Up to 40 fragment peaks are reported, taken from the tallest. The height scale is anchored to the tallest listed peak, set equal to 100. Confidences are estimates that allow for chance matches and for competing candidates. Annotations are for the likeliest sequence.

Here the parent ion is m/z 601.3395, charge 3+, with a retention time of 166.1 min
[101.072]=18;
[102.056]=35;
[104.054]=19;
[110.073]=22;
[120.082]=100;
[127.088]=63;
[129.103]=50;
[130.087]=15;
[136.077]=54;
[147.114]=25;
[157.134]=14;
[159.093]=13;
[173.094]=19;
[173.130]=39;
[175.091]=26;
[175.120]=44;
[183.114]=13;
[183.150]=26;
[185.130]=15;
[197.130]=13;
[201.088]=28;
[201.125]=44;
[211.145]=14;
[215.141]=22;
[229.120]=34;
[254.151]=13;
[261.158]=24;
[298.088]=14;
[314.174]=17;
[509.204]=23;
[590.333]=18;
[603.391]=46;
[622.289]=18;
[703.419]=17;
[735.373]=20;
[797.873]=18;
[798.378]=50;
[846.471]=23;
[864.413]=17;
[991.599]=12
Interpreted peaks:
mz,ion
147.114,y_1 +K
261.158,y_2 +N
846.471,y_8
229.120,b_2 +VE
129.103,y_1-H2O
130.087,y_1-NH3
201.125,a_2
102.056,immonium E
Putative peptide: VELAELTSIGNSLTINK, highly likely
Precursor mass error: +7.4 ppm | Intensity explained: 23% | Backbone bonds with an ion: 4 of 16 | Observed mass: 1800.997 Da | Order not fixed by the main ion series: V1-E2, L3-I9, G10-I15

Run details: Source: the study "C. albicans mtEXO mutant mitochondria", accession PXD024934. Sample: Candida albicans. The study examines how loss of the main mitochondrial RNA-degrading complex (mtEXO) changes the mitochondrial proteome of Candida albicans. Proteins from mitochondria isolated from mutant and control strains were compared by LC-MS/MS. Isolated mitochondria; filter-aided sample preparation with trypsin digestion on 30 kDa spin filters; LC-MS/MS on an LTQ Orbitrap Elite. Sample conditions: material: isolated mitochondria; extract: FASP trypsin digest. Proteins were proteolysed with trypsin. Instrument and fragmentation method: LTQ Orbitrap Elite, HCD.